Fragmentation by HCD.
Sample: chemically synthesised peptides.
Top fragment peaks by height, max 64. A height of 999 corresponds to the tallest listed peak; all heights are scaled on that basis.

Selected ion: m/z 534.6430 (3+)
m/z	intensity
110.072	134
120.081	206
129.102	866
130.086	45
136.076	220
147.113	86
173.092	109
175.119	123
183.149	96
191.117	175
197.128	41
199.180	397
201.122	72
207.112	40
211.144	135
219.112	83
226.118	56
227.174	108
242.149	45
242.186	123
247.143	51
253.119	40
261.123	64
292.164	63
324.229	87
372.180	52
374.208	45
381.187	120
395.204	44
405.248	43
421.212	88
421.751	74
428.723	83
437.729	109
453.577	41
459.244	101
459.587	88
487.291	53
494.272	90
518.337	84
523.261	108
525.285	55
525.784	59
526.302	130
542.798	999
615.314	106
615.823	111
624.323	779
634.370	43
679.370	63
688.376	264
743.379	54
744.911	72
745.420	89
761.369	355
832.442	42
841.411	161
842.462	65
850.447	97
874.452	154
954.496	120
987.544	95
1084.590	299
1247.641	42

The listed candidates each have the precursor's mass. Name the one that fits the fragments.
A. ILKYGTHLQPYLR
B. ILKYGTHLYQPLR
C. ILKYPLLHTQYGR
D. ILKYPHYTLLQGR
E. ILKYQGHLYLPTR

Final answer: C, ILKYPLLHTQYGR. Per candidate, the matched b and y ions number 9 for A, 9 for B, 16 for C, 11 for D and 9 for E.

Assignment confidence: confident
Fragment assignments: y9++ 542.798 | y10++ 624.323 | a2 199.180 | y6 761.369 | y9 1084.590 | y11++ 688.376 | imm. Y 136.076 | y7 874.452 | internal-PL 211.144 | imm. H 110.072 | y1 175.119 | internal-LK 242.186 | y6++ 381.187 | y7++ 437.729 | y4 523.261 | b2 227.174 | internal-PL-CO 183.149 | y8 987.544 | y8++ 494.272 | internal-PLL 324.229 | b4 518.337 | y7-H2O++ 428.723 | internal-YP 261.123 | y11-H2O++ 679.370 | internal-KY 292.164 | internal-YPLL 487.291 | y6-H2O++ 372.180 | internal-YPL 374.208 | y3 395.204 | internal-LKY 405.248 | y10 1247.641